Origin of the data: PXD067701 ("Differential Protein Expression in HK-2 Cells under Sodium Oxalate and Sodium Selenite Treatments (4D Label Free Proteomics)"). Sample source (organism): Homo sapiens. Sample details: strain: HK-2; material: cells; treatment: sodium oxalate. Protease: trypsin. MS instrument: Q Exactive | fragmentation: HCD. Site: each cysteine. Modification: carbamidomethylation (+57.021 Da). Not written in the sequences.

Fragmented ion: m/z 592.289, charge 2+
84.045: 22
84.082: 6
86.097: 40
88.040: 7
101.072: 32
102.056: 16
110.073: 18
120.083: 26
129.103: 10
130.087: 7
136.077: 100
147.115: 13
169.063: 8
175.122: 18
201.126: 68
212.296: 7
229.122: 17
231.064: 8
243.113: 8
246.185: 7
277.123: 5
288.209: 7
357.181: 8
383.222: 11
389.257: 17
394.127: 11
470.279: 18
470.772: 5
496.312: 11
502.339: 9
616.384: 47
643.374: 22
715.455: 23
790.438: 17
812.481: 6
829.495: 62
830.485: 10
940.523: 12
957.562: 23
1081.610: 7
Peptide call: DDYFFIAHR
Assignment confidence: 75%
Ions assigned: {"immonium L/I": 86.097, "a1": 88.040, "immonium H": 110.073, "immonium F": 120.083, "immonium Y": 136.077, "y1": 175.122, "b2": 231.064, "y3": 383.222, "b3": 394.127, "y4": 496.312, "y5": 643.374, "y6": 790.438}